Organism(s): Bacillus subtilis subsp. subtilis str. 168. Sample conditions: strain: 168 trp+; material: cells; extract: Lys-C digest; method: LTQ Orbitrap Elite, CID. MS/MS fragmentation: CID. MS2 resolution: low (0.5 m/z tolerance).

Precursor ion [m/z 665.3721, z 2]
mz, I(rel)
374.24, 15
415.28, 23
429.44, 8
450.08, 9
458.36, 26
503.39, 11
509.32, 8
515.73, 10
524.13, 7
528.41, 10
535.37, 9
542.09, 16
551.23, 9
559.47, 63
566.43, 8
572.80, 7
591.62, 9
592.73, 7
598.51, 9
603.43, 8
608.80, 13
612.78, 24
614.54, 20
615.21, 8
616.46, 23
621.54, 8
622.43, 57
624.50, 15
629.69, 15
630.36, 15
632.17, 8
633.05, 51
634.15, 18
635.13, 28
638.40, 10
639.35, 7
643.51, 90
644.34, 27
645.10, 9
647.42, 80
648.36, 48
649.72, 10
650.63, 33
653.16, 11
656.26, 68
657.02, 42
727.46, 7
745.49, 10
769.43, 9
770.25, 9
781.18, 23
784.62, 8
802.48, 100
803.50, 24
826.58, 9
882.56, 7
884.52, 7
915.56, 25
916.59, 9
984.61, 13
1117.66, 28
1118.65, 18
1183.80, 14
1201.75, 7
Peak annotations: 802.48 is y_7 | 656.26 is prec-H2O^2+ | 559.47 is y_10^2+ | 1117.66 is y_10 | 458.36 is y_8^2+ | 915.56 is y_8 | 803.50 is y_7 13C | 616.46 is y_5 | 415.28 is b_4 | 1118.65 is y_10 13C | 374.24 is y_3 | 1183.80 is b_11 | 503.39 is y_4 | 528.41 is b_5 | 745.49 is y_6 | 916.59 is y_8 13C | 784.62 is y_7-H2O | 727.46 is y_6-H2O
Candidate: LVSDIGELEARK
Probability: 99%
Modified residues: none
Formula: C57H100N16O20
Theoretical neutral mass: 1328.7300 Da
Precursor error: -0.2 ppm
Cleavages seen: 8 of 11
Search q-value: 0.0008
Protein match: Phage shock protein A homolog (ydjF, P54617)
Taxon: Bacillus subtilis
Residues whose order the peaks leave open: L1-V2, S3-D4, A10-R11